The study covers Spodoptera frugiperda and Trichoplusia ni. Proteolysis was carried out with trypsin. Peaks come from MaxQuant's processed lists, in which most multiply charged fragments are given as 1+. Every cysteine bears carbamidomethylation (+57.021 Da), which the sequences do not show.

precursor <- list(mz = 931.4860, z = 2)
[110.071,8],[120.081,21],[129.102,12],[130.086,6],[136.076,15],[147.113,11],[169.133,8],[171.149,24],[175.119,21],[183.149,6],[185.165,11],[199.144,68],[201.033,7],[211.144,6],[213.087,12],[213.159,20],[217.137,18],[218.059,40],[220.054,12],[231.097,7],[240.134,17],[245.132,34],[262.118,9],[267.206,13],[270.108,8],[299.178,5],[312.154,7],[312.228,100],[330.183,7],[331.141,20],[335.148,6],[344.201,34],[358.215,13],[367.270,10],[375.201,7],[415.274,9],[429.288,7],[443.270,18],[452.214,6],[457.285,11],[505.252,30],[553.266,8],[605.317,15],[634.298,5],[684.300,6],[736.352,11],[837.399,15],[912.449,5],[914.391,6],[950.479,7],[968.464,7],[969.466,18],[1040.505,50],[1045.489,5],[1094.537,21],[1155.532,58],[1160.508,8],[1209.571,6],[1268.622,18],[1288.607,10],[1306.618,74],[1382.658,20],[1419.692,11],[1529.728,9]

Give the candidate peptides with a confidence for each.
VVLMLPDGSLTMTELDK
Chance of being right: 0.99

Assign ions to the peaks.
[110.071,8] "unassigned",[120.081,21] "unassigned",[129.102,12] "y1-H2O+",[130.086,6] "y1-NH3+",[136.076,15] "unassigned",[147.113,11] "y1+",[169.133,8] "unassigned",[171.149,24] "a2+",[175.119,21] "unassigned",[183.149,6] "unassigned",[185.165,11] "unassigned",[199.144,68] "b2+",[201.033,7] "unassigned",[211.144,6] "unassigned",[213.087,12] "unassigned",[213.159,20] "unassigned",[217.137,18] "unassigned",[218.059,40] "unassigned",[220.054,12] "unassigned",[231.097,7] "unassigned",[240.134,17] "unassigned",[245.132,34] "unassigned",[262.118,9] "unassigned",[267.206,13] "unassigned",[270.108,8] "internal PDG",[299.178,5] "unassigned",[312.154,7] "unassigned",[312.228,100] "b3+",[330.183,7] "unassigned",[331.141,20] "unassigned",[335.148,6] "unassigned",[344.201,34] "internal VLM",[358.215,13] "internal LML",[367.270,10] "unassigned",[375.201,7] "unassigned",[415.274,9] "a4+",[429.288,7] "unassigned",[443.270,18] "b4+",[452.214,6] "unassigned",[457.285,11] "internal VLML",[505.252,30] "unassigned",[553.266,8] "unassigned",[605.317,15] "y5+",[634.298,5] "unassigned",[684.300,6] "unassigned",[736.352,11] "y6+",[837.399,15] "y7+",[912.449,5] "unassigned",[914.391,6] "unassigned",[950.479,7] "y8+",[968.464,7] "unassigned",[969.466,18] "unassigned",[1040.505,50] "unassigned",[1045.489,5] "unassigned",[1094.537,21] "y10+",[1155.532,58] "unassigned",[1160.508,8] "unassigned",[1209.571,6] "y11+",[1268.622,18] "unassigned",[1288.607,10] "y12-H2O+",[1306.618,74] "y12+",[1382.658,20] "unassigned",[1419.692,11] "y13+",[1529.728,9] "unassigned"